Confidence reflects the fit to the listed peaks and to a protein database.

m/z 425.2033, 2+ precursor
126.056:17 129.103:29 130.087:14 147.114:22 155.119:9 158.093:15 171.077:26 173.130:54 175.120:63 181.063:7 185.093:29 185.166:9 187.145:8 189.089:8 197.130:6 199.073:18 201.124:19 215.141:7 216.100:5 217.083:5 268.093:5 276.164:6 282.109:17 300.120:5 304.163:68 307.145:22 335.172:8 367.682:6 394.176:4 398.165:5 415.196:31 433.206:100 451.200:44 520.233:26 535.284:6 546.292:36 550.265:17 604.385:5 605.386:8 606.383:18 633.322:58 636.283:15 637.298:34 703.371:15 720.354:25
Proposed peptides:
1. ESSLEER 98%
Modifications: none; Monoisotopic mass: 848.3876 Da; Mass error: +5.3 ppm; Share of listed intensity explained: 52%; Cleavages seen: 6 of 6; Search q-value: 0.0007; Observed mass: 848.392 Da; Stretches of unproven order: none
Identified fragments: 158.093 y1-NH3 | 173.130 internal SL-CO | 175.120 y1 | 189.089 a2 | 199.073 b2-H2O | 201.124 internal SL | 217.083 b2 | 304.163 y2 | 415.196 y3-H2O | 433.206 y3 | 546.292 y4 | 633.322 y5 | 720.354 y6

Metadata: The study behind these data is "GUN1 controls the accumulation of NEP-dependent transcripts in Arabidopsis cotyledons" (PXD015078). This sample is of Arabidopsis thaliana origin. Experimental condition: strain: Col-0; genotype: wild type; material: seedlings (cotyledons); treatment: lincomycin; time: 6 days after sowing; extract: soluble protein fraction. Cleavage enzyme: trypsin. The peptides were measured on Q Exactive.